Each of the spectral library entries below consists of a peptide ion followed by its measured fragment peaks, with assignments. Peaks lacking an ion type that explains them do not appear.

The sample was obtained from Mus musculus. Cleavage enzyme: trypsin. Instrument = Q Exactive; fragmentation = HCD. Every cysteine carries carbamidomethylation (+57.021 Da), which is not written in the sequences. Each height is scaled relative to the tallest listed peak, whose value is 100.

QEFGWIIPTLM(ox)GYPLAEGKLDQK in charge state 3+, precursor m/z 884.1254
```text
230.115; 15 [a2]
240.098; 9 [b2-H2O]
241.082; 10 [b2-NH3]
244.110; 9 [GW internal]
258.109; 15 [b2]
258.145; 14 [y2-NH3]
275.171; 15 [y2]
357.192; 14 [GWI internal]
390.200; 9 [y3]
391.177; 15 [FGW internal]
405.177; 14 [b3]
445.173; 12 [b4-NH3]
459.228; 15 [PTLM(ox) internal]
503.284; 5 [y4]
549.810; 18 [y10++]
631.250; 39 [b5-NH3]
648.277; 8 [b5]
679.314; 14 [PTLM(ox)GY internal]
688.395; 14 [y6]
743.355; 14 [b6-H2O]
744.343; 17 [b6-NH3]
761.368; 14 [b6]
856.440; 28 [b7-H2O]
856.963; 14 [y16-CH4SO++]
874.445; 15 [b7]
878.119; 9 [precursor-H2O+++]
879.961; 10 [y16-H2O++]
888.484; 20 [y8]
888.966; 95 [y16++]
913.510; 8 [y17-CH4SO++]
945.505; 43 [y17++]
1002.045; 14 [y18++]
1098.617; 100 [y10]
1252.638; 16 [b22++]
1261.674; 9 [y11]
1318.707; 22 [y12]
1465.744; 8 [y13]
1776.939; 17 [y16]
```
Certainty: 0.99

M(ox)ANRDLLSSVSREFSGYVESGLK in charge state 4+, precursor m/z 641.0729
```text
201.124; 9 [LS internal]
302.629; 13 [b5++]
317.220; 6 [y3]
359.171; 15 [b6++]
404.253; 15 [y4]
450.227; 6 [b8-H2O++]
533.297; 19 [y5]
604.251; 21 [b5]
625.072; 15 [precursor-CH4SO++++]
625.323; 15 [precursor-CH4SO++++ iso1]
625.576; 20 [precursor-CH4SO++++ iso2]
632.367; 16 [y6]
717.336; 62 [b6]
729.865; 23 [y13++]
779.400; 23 [y14++]
802.422; 14 [a7]
822.916; 29 [y15++]
830.423; 13 [b7]
852.436; 13 [y8]
857.927; 8 [y16-NH3++]
866.432; 100 [y16++]
883.930; 10 [b16++]
917.459; 15 [b8]
922.976; 12 [y17++]
965.464; 7 [b17++]
```
Certainty: 0.99

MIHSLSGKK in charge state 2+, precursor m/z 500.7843
```text
84.082; 23 [immonium K-NH3]
86.097; 17 [immonium L/I]
101.108; 2 [immonium K]
104.054; 11 [immonium M]
110.072; 35 [immonium H]
129.103; 43 [y1-H2O]
130.087; 17 [y1-NH3]
147.113; 47 [y1]
186.125; 4 [GK internal]
201.124; 2 [SL internal]
217.138; 64 [a2]
225.099; 6 [HS internal]
245.132; 9 [b2]
251.152; 4 [IH internal]
273.159; 2 [SGK internal]
332.234; 3 [y3]
364.178; 3 [b3-H2O]
369.718; 22 [y7-H2O++]
378.723; 100 [y7++]
382.191; 22 [b3]
419.266; 5 [y4]
435.264; 14 [y8++]
469.228; 5 [b4]
491.777; 12 [precursor-H2O++]
532.347; 10 [y5]
564.302; 4 [b5-H2O]
619.379; 33 [y6]
669.341; 2 [b6]
738.432; 5 [y7-H2O]
756.439; 31 [y7]
854.459; 2 [b8]
```
Certainty: 0.99

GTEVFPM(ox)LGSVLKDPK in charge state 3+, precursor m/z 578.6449
```text
120.081; 35 [immonium F]
129.103; 24 [y1-H2O]
130.087; 10 [y1-NH3]
131.082; 12 [a2]
141.066; 19 [b2-H2O]
147.113; 17 [y1]
159.077; 10 [b2]
185.166; 15 [VL-CO internal]
201.124; 10 [EV-CO internal]
213.160; 7 [VL internal]
226.155; 15 [y2-H2O]
229.119; 7 [EV internal]
231.098; 4 [TE internal]
244.166; 100 [y2]
245.097; 6 [PM(ox) internal]
270.109; 25 [b3-H2O]
288.119; 12 [b3]
358.179; 3 [PM(ox)L internal]
359.192; 5 [y3]
369.177; 3 [b4-H2O]
387.188; 5 [b4]
516.246; 4 [b5-H2O]
568.839; 6 [y11-CH4SO++]
600.838; 34 [y11++]
642.373; 4 [y12-CH4SO++]
674.375; 14 [y12++]
723.906; 4 [y13++]
788.432; 3 [y14++]
788.931; 4 [y14++ iso1]
843.489; 8 [y8]
956.582; 5 [y9]
1200.672; 4 [y11]
```
Certainty: 0.99

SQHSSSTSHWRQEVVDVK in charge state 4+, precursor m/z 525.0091
```text
147.113; 43 [y1]
159.092; 2 [immonium W]
199.072; 7 [b2-NH3]
216.098; 16 [b2]
225.099; 11 [HS internal]
228.172; 11 [y2-H2O]
246.182; 100 [y2]
335.146; 9 [b3-H2O]
353.158; 7 [b3]
471.237; 7 [y16++++]
513.564; 12 [b13+++]
546.588; 26 [b14+++]
579.821; 10 [y9++]
617.952; 34 [b16+++]
627.980; 17 [y16+++]
648.352; 7 [y10++]
691.862; 4 [y11++]
742.387; 4 [y12++]
769.840; 8 [b13++]
770.340; 10 [b13++ iso1]
785.906; 3 [y13++]
810.372; 9 [b14-H2O++]
810.862; 4 [b14-NH3++]
819.380; 36 [b14++]
829.418; 5 [y14++]
872.941; 8 [y15++]
926.424; 7 [b16++]
```
Certainty: 0.99

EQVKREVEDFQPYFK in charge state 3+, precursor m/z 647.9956
```text
136.076; 14 [immonium Y]
147.113; 31 [y1]
240.098; 22 [b2-H2O]
258.109; 14 [b2]
294.181; 36 [y2]
329.183; 11 [a3]
357.178; 20 [b3]
457.247; 9 [y3]
548.277; 14 [b9-H2O++]
554.298; 44 [y4]
557.281; 11 [b9++]
621.812; 9 [b10-H2O++]
641.993; 100 [precursor-H2O+++]
685.839; 18 [b11-H2O++]
686.342; 18 [b11-H2O++ iso1]
694.844; 15 [b11++]
729.359; 10 [y11++]
793.406; 24 [y12++]
829.425; 15 [y6]
842.938; 32 [y13++]
944.457; 11 [y7]
1073.494; 9 [y8]
```
Certainty: 0.99